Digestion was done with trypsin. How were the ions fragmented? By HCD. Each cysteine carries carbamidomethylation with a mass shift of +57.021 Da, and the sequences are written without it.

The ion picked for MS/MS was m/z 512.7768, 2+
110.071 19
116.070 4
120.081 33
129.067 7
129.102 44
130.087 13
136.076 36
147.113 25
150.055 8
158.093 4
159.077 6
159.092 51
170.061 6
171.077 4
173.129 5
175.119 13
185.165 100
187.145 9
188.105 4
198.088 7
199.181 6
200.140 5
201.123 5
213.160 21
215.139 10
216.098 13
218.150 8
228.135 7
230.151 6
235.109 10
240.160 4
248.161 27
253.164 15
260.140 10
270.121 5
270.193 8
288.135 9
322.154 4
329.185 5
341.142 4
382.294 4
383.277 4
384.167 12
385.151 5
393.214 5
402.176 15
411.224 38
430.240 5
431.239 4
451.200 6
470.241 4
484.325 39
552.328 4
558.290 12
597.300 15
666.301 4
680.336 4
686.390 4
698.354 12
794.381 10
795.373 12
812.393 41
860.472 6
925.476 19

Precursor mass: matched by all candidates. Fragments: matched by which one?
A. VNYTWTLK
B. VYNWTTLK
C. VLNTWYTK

Selected: C, VLNTWYTK.

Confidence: 99%
Matched peaks:
147.113 → y1
248.161 → y2
411.224 → y3
597.300 → y4
698.354 → y5
812.393 → y6
925.476 → y7
213.160 → b2
129.102 → y1-H2O
130.087 → y1-NH3
230.151 → y2-H2O
393.214 → y3-H2O
680.336 → y5-H2O
794.381 → y6-H2O
795.373 → y6-NH3
185.165 → a2
188.105 → int(NT-CO)
198.088 → int(NT-H2O)
200.140 → int(LN-CO)
216.098 → int(NT)
228.135 → int(LN)
260.140 → int(TW-CO)
270.121 → int(TW-H2O)
288.135 → int(TW)
329.185 → int(LNT)
384.167 → int(NTW-H2O)
402.176 → int(NTW)
451.200 → int(TWY)
136.076 → immonium Y
159.092 → immonium W